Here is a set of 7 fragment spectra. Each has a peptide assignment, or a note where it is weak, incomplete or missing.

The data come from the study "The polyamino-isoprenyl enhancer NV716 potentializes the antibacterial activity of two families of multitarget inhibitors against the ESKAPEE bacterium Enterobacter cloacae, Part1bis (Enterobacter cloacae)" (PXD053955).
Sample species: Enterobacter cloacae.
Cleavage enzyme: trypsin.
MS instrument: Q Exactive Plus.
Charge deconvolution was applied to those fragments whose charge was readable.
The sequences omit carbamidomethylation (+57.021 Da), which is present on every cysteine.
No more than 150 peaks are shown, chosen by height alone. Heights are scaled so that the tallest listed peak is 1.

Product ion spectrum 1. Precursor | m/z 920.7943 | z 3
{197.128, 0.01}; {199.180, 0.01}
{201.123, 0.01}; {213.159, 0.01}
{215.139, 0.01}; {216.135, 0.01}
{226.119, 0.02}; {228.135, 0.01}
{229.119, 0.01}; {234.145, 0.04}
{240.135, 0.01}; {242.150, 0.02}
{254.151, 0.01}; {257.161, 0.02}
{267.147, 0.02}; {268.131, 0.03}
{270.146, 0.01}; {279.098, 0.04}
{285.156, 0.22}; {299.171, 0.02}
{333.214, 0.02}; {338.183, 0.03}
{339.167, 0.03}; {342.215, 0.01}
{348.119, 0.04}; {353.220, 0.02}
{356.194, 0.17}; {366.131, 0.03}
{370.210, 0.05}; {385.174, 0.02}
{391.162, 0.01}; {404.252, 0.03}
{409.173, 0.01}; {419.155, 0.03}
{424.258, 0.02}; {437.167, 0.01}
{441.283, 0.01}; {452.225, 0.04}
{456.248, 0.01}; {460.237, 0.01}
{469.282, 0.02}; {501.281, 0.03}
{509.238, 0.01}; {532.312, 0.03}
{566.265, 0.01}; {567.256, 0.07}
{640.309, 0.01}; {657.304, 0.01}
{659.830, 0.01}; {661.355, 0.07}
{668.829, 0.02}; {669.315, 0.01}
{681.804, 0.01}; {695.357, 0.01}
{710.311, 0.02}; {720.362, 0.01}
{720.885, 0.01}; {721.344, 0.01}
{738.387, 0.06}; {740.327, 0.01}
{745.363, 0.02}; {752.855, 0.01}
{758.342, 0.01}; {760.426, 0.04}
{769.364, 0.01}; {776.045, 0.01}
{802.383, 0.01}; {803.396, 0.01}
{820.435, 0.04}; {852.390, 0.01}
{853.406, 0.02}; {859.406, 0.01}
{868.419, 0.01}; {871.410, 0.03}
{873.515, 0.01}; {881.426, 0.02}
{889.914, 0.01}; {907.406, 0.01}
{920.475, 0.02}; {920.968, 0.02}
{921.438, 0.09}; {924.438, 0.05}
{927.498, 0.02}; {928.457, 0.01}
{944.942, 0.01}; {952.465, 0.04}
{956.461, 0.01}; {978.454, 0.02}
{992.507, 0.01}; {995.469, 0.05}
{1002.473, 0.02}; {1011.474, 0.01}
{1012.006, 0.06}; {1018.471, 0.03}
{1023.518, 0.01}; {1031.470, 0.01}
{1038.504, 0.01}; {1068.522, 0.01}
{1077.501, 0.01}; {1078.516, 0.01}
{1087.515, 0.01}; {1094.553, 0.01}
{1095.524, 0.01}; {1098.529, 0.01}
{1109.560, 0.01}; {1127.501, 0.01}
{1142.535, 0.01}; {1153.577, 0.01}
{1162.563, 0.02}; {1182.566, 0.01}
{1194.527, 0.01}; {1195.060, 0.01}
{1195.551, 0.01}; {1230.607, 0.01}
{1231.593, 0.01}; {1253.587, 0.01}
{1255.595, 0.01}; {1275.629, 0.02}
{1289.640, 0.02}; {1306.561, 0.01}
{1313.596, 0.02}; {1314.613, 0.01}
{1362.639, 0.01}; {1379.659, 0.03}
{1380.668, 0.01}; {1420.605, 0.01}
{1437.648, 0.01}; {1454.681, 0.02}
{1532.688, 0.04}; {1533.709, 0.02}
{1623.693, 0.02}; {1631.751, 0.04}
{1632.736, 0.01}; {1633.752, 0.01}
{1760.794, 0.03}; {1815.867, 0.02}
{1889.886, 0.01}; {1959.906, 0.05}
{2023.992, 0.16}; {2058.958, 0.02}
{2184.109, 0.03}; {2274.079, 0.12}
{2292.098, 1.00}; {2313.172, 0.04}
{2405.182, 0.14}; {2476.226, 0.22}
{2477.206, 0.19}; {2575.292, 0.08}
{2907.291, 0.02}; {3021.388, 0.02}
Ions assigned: 201.123 -> internal VE-CO, 213.159 -> internal LV, 216.135 -> y2-H2O, 228.135 -> internal NL, 229.119 -> internal VE, 234.145 -> y2, 242.150 -> internal AVA, 257.161 -> a3, 267.147 -> b3-H2O, 268.131 -> b3-NH3, 285.156 -> b3, 299.171 -> internal QAV, 333.214 -> y3, 338.183 -> b4-H2O, 339.167 -> b4-NH3, 356.194 -> b4, 404.252 -> y4, 441.283 -> a5, 456.248 -> internal NLVE, 469.282 -> b5, 532.312 -> y5, 640.309 -> internal PGDVRD, 661.355 -> y6, 720.362 -> b8-H2O, 738.387 -> b8, 760.426 -> y7, 873.515 -> y8, 1012.006 -> y17^2+, 1255.595 -> b23-NH3^2+, 1275.629 -> y11, 2274.079 -> y20-H2O, 2292.098 -> y20, 2405.182 -> y21, 2476.226 -> y22, 2575.292 -> y23
Possible sequences:
  NAVALPGDVRDETFCQNLVEQAVSK (99%)

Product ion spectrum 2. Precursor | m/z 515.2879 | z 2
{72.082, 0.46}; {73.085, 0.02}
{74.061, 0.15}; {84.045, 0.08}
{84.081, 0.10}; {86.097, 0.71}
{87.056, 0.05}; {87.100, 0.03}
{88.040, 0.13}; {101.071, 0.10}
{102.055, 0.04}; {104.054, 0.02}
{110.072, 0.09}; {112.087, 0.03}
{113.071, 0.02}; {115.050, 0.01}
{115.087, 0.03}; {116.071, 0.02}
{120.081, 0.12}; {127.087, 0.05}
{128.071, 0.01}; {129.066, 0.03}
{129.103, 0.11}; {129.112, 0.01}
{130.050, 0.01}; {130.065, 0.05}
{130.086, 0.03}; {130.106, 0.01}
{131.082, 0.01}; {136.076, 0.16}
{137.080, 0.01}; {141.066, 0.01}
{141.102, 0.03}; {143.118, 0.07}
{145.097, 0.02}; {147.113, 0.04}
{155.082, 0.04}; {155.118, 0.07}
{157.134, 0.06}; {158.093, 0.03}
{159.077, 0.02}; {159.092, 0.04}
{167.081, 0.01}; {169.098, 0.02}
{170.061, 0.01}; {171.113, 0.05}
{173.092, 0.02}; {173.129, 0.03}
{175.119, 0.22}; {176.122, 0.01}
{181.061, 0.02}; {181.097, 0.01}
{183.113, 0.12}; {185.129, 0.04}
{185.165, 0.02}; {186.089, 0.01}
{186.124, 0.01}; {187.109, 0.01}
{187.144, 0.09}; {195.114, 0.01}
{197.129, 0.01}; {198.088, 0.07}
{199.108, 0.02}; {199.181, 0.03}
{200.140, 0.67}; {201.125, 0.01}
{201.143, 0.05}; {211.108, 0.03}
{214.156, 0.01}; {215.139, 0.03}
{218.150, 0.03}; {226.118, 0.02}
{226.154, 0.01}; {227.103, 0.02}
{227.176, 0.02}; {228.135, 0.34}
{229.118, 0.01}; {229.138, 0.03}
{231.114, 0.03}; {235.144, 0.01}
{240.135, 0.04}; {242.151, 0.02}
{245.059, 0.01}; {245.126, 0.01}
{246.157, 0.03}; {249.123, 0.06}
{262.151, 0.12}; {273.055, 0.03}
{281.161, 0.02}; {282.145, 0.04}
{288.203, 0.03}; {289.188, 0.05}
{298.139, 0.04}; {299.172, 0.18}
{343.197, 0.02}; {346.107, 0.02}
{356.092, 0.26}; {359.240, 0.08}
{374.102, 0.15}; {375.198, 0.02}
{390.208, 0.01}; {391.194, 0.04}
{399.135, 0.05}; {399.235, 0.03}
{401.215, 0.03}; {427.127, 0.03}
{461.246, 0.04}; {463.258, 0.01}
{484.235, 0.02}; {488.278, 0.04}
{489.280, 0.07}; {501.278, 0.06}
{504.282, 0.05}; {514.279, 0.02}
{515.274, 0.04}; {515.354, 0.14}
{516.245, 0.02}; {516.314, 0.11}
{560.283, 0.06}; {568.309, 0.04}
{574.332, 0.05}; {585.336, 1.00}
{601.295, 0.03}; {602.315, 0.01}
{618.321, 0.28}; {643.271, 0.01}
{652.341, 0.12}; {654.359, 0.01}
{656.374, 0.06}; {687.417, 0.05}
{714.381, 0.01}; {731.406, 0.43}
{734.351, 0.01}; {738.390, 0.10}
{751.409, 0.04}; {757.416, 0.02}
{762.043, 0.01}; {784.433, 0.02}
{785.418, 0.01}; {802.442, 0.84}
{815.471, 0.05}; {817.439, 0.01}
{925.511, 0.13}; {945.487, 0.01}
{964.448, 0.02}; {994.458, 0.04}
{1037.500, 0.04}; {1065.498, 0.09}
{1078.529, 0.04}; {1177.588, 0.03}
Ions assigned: 84.045 -> imm. E-H2O, 86.097 -> imm. L/I, 87.056 -> a1, 87.100 -> imm. L/I isotope, 102.055 -> imm. E, 112.087 -> imm. R-NH3, 129.112 -> imm. R, 157.134 -> internal LA-CO, 158.093 -> y1-NH3, 175.119 -> y1, 176.122 -> y1 isotope, 185.129 -> internal LA, 200.140 -> a2, 201.143 -> a2 isotope, 211.108 -> b2-NH3, 228.135 -> b2, 229.138 -> b2 isotope, 245.126 -> y2-NH3, 262.151 -> y2, 281.161 -> b3-H2O, 282.145 -> b3-NH3, 299.172 -> b3, 391.194 -> y3, 504.282 -> y4, 601.295 -> y5-NH3, 618.321 -> y5, 714.381 -> y6-NH3, 731.406 -> y6, 784.433 -> y7-H2O, 785.418 -> y7-NH3, 802.442 -> y7
Possible sequences:
  NLALNIESR (99%)

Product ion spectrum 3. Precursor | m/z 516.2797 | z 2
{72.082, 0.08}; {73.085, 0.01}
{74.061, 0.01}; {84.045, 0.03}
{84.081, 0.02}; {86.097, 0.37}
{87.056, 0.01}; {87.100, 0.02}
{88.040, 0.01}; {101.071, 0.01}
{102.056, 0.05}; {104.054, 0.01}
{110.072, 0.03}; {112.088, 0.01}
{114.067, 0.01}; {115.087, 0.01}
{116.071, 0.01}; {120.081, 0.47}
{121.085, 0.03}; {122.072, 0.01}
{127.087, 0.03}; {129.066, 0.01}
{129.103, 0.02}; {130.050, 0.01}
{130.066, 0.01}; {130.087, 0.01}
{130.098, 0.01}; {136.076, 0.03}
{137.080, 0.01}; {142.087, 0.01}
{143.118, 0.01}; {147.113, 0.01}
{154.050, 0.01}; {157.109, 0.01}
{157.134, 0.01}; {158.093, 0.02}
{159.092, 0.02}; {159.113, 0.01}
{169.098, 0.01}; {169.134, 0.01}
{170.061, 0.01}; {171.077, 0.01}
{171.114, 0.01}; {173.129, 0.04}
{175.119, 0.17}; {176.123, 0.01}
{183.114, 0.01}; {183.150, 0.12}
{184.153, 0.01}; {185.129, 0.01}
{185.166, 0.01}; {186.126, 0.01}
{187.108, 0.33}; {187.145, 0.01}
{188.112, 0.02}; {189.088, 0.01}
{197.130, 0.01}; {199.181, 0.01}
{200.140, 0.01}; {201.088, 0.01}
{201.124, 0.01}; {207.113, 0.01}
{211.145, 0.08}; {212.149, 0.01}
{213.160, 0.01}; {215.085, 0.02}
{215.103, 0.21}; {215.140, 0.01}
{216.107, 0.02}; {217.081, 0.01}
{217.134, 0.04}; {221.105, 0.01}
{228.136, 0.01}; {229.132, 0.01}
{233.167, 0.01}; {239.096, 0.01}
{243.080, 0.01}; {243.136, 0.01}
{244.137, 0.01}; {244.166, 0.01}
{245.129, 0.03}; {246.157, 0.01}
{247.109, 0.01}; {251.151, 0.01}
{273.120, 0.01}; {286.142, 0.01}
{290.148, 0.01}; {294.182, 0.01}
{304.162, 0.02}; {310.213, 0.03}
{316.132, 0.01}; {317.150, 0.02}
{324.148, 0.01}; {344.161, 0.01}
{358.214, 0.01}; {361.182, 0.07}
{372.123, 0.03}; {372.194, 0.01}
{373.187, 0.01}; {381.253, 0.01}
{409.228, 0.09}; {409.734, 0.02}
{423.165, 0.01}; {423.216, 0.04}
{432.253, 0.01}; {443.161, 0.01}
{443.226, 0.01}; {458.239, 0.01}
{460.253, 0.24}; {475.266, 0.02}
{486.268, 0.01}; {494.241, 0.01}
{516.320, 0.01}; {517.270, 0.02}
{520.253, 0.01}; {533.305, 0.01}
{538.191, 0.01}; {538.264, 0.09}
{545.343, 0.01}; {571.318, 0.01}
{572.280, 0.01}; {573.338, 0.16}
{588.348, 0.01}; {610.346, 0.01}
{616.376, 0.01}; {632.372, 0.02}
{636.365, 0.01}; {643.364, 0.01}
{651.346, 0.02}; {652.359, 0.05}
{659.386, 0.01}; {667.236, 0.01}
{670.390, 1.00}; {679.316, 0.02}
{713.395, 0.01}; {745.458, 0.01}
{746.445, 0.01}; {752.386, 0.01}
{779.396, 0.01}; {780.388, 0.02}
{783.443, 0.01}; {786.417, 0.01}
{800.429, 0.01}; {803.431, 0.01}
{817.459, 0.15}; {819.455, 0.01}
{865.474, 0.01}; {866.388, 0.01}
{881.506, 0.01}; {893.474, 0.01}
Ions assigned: 72.082 -> imm. V, 73.085 -> imm. V isotope, 86.097 -> imm. L/I, 87.100 -> imm. L/I isotope, 88.040 -> a1, 112.088 -> imm. R-NH3, 120.081 -> imm. F, 121.085 -> imm. F isotope, 143.118 -> internal VA-CO, 157.109 -> y1-H2O, 158.093 -> y1-NH3, 171.114 -> internal VA, 175.119 -> y1, 176.123 -> y1 isotope, 183.150 -> internal PI-CO, 184.153 -> internal PI-CO isotope, 185.166 -> internal IV-CO, 187.108 -> a2, 188.112 -> a2 isotope, 211.145 -> internal PI, 212.149 -> internal PI isotope, 213.160 -> internal IV, 215.103 -> b2, 216.107 -> b2 isotope, 217.134 -> internal FP-CO, 245.129 -> internal FP, 273.120 -> y2-NH3, 286.142 -> internal VAD, 290.148 -> y2, 310.213 -> internal PIV, 344.161 -> b3-H2O, 358.214 -> internal FPI, 361.182 -> y3, 381.253 -> internal PIVA, 443.226 -> y4-NH3, 460.253 -> y4, 573.338 -> y5, 670.390 -> y6, 800.429 -> y7-NH3, 817.459 -> y7
Possible sequences:
  DVFPIVADR (99%)

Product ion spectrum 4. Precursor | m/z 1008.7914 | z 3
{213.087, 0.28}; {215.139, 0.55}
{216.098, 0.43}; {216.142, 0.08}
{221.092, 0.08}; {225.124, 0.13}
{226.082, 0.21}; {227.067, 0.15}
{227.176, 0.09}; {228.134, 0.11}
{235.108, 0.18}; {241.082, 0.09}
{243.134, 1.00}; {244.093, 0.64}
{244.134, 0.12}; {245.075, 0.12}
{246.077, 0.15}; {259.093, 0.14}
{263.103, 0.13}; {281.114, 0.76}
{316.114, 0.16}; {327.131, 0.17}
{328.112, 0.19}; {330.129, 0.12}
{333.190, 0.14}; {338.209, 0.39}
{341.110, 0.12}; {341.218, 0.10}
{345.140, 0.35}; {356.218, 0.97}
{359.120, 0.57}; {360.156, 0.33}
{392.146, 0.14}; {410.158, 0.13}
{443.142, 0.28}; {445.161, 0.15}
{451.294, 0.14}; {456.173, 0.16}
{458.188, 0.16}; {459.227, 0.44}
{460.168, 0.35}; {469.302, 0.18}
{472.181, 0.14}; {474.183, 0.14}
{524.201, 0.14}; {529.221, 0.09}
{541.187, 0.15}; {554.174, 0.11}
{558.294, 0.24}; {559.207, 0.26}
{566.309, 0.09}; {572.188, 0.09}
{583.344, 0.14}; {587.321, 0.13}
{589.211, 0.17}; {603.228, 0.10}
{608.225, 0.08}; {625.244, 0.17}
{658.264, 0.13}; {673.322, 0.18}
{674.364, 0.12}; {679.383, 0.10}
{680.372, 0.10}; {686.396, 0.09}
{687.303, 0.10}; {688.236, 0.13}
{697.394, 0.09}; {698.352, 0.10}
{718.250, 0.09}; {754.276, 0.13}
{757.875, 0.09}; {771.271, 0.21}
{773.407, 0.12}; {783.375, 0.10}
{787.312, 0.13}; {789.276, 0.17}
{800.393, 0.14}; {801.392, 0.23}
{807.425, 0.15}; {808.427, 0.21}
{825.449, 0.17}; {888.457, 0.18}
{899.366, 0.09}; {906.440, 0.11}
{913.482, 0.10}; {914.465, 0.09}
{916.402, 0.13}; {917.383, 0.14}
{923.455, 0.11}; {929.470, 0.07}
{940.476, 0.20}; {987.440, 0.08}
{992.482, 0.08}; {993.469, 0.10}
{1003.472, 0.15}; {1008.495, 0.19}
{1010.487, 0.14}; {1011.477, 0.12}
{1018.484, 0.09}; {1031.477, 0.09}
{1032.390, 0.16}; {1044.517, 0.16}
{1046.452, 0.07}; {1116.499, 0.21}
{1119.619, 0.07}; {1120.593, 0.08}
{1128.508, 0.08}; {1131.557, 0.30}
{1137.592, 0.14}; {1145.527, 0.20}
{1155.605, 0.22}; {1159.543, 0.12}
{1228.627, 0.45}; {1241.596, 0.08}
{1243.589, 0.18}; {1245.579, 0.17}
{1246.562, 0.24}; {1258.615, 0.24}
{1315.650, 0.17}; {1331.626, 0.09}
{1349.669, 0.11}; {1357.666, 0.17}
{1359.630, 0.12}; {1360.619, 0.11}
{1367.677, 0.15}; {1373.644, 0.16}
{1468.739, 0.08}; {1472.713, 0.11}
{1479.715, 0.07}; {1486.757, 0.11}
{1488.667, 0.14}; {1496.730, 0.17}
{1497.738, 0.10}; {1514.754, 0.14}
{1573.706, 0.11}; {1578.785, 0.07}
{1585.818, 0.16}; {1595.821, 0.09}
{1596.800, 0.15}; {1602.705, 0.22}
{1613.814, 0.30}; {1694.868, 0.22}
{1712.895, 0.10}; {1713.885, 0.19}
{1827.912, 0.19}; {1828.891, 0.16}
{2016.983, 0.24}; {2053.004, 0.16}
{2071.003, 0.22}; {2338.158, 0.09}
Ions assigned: 215.139 -> a2, 216.142 -> a2 isotope, 225.124 -> b2-H2O, 243.134 -> b2, 244.093 -> internal DGA, 263.103 -> y2-H2O, 281.114 -> y2, 316.114 -> internal DAE, 327.131 -> internal ETN-H2O, 330.129 -> internal AEE, 338.209 -> b3-H2O, 341.110 -> internal NED-H2O, 341.218 -> internal LLN, 345.140 -> internal ETN, 356.218 -> b3, 359.120 -> internal NED, 360.156 -> internal PDF, 392.146 -> y3-H2O, 410.158 -> y3, 451.294 -> b4-H2O, 459.227 -> internal PDFV, 460.168 -> internal TNED, 469.302 -> b4, 472.181 -> internal NNQD, 474.183 -> internal EETN, 524.201 -> y4, 558.294 -> internal PDFVV, 566.309 -> b5-NH3, 583.344 -> b5, 608.225 -> y5-NH3, 625.244 -> y5, 673.322 -> internal PDFVVD, 679.383 -> b6-H2O, 680.372 -> b6-NH3, 697.394 -> b6, 757.875 -> b13^2+, 807.425 -> b14^2+, 808.427 -> b7-NH3, 825.449 -> b7, 914.465 -> b16^2+, 923.455 -> b8-NH3, 940.476 -> b8, 1010.487 -> b9-NH3, 1137.592 -> b10-H2O, 1155.605 -> b10, 1349.669 -> b12-H2O, 1367.677 -> b12, 1486.757 -> a13, 1496.730 -> b13-H2O, 1497.738 -> b13-H2O isotope, 1514.754 -> b13, 1585.818 -> a14, 1595.821 -> b14-H2O, 1596.800 -> b14-NH3, 1613.814 -> b14, 1694.868 -> b15-H2O, 1712.895 -> b15, 1713.885 -> b15 isotope, 1827.912 -> b16, 2053.004 -> b19-H2O, 2071.003 -> b19
Possible sequences:
  ELLLNNQDSKPDFVVDGADAEETNEDF (99%)

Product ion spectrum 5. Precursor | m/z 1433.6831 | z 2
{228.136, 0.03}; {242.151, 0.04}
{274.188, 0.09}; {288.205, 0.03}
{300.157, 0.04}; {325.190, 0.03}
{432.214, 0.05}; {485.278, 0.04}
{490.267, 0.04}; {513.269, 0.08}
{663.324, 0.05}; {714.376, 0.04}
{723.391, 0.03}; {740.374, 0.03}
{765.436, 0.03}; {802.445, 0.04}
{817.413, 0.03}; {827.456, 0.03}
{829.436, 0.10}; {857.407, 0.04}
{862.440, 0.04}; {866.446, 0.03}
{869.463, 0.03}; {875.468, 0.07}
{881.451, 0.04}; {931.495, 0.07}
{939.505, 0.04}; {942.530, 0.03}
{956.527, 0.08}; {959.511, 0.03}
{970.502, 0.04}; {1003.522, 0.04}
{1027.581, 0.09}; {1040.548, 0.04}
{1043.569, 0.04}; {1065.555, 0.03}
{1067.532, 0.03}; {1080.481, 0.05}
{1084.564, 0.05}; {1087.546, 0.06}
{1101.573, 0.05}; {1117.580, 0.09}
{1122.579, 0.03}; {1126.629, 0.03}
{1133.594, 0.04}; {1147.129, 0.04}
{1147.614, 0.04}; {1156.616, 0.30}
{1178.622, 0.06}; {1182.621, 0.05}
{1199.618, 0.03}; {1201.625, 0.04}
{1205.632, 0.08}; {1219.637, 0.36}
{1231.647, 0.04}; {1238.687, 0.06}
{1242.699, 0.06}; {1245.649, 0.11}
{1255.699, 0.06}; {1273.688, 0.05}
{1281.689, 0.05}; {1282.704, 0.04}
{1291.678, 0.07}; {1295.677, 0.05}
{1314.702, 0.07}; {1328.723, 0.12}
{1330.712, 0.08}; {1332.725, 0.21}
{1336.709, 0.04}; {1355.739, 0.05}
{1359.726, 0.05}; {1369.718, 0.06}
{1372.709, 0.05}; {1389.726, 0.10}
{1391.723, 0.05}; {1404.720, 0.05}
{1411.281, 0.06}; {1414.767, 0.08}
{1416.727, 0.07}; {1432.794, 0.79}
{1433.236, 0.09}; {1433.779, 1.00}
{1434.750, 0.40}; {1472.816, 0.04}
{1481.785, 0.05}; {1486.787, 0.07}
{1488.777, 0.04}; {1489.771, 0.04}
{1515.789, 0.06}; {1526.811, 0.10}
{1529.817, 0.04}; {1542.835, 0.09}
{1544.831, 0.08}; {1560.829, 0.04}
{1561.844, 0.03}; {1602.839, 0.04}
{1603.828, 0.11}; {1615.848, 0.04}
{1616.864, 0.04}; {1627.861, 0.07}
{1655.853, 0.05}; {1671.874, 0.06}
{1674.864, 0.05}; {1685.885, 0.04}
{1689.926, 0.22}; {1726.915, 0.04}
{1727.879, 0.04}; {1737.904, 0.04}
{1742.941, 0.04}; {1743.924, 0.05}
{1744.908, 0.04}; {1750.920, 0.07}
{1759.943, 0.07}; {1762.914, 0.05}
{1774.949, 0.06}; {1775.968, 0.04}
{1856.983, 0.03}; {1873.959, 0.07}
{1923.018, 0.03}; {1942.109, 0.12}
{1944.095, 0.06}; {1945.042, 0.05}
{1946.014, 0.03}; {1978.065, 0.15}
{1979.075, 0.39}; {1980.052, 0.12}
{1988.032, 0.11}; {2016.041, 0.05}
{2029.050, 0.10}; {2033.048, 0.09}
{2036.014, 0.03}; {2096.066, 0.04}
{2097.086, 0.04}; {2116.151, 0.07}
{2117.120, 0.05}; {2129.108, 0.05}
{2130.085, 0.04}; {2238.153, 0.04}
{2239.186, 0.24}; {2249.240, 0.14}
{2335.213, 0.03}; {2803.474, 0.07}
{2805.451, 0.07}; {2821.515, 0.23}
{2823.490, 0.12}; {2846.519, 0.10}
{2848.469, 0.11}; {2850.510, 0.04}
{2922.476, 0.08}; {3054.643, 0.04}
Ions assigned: nothing assigned
Possible sequences: no reliable match

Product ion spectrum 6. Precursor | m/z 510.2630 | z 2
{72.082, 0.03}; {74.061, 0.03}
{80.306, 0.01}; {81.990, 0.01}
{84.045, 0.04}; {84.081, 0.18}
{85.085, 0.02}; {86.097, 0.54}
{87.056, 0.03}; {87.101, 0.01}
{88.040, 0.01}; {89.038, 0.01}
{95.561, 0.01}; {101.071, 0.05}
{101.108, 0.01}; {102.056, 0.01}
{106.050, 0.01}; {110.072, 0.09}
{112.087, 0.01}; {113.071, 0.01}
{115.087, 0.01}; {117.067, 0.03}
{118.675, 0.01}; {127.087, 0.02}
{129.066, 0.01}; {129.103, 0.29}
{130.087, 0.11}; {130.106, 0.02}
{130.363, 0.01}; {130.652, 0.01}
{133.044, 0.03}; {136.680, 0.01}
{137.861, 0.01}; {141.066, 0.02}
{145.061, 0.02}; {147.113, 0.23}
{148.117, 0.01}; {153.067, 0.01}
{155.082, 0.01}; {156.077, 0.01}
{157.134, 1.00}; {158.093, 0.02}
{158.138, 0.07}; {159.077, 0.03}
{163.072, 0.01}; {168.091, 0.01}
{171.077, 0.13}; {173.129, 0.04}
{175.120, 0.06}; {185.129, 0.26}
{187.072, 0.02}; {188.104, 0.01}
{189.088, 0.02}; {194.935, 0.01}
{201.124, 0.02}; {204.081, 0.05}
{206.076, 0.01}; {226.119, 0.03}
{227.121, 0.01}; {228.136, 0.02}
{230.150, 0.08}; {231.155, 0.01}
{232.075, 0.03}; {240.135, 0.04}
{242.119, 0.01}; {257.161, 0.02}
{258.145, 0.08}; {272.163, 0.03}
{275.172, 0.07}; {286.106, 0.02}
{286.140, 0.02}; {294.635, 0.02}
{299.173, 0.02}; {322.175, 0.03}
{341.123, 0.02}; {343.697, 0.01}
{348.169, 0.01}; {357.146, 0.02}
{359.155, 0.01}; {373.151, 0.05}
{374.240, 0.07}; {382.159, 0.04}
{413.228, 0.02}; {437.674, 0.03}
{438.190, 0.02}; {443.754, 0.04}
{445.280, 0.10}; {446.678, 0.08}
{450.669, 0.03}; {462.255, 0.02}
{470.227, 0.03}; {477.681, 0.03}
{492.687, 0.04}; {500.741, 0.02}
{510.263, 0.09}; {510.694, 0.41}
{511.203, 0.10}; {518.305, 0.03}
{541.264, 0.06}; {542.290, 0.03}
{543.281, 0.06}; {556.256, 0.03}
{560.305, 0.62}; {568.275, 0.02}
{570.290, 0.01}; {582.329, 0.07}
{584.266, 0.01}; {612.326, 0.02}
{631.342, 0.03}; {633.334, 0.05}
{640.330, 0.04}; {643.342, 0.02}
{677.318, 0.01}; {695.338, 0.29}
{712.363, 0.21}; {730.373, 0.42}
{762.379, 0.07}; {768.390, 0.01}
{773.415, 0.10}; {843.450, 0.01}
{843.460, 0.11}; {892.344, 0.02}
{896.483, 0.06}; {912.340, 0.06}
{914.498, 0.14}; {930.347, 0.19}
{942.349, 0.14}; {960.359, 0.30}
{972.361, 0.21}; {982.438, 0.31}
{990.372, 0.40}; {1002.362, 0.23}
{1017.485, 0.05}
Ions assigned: 72.082 -> imm. V, 84.045 -> imm. Q-NH3, 84.081 -> imm. K-NH3, 85.085 -> imm. K-NH3 isotope, 86.097 -> imm. L/I, 87.101 -> imm. L/I isotope, 88.040 -> imm. D, 101.071 -> imm. Q, 101.108 -> imm. K, 117.067 -> a2, 129.103 -> y1-H2O, 130.087 -> y1-NH3, 130.106 -> y1-H2O isotope, 145.061 -> b2, 147.113 -> y1, 148.117 -> y1 isotope, 230.150 -> a3, 231.155 -> a3 isotope, 240.135 -> b3-H2O, 257.161 -> y2-H2O, 258.145 -> b3, 275.172 -> y2, 374.240 -> y3, 445.280 -> y4, 510.263 -> p^2+, 762.379 -> y7
Possible sequences:
  SGLDMAAVQK (80%)

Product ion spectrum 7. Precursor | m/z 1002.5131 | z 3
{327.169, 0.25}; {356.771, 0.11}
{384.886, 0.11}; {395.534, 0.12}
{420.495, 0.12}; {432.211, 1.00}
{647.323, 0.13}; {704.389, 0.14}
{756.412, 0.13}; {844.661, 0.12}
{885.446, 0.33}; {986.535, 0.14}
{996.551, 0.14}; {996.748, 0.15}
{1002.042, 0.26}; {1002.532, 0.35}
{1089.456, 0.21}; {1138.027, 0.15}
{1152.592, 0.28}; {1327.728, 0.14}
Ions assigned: 756.412 -> b6, 885.446 -> b7, 1152.592 -> b21^2+
Possible sequences:
  LQRLMNEGVTTVEIKSGYGLNPEAEEK (55%)